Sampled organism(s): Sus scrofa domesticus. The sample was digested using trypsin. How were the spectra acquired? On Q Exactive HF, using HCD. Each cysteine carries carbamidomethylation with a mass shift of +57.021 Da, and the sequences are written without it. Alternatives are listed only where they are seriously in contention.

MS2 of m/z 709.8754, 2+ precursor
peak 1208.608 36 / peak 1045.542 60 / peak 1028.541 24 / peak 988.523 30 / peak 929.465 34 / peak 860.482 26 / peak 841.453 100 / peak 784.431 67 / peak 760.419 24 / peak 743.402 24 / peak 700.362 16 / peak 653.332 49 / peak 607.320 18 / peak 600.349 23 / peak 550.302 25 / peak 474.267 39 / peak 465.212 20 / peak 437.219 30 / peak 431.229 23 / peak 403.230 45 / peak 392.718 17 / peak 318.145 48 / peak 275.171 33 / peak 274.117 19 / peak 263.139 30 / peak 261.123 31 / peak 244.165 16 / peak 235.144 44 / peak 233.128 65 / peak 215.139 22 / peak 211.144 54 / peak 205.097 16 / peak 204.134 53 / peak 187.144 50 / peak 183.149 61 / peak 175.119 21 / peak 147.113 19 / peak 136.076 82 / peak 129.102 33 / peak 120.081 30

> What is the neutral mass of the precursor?
It is 1417.736 Da, since (m/z − 1.00728) × 2 gives that value.

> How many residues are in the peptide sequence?
Number of residues: 16.

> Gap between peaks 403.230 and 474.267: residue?
Gap: 71.037 | Match: alanine (A) | Residue mass: 71.037

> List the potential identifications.
- LPYGFGPGGVAGAAGK (confidence 99%)

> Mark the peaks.
120.081: immonium F
129.102: y_1-H2O
136.076: immonium Y
147.113: y_1
183.149: a_2
204.134: y_2
205.097: int. GF
211.144: b_2
233.128: int. PY-CO
261.123: int. PY
275.171: y_3
318.145: int. PYG
392.718: y_10 2+
403.230: y_5
431.229: b_4
465.212: int. PYGF
474.267: y_6
653.332: y_15 2+
784.431: y_10
841.453: y_11
988.523: y_12
1045.542: y_13
1208.608: y_14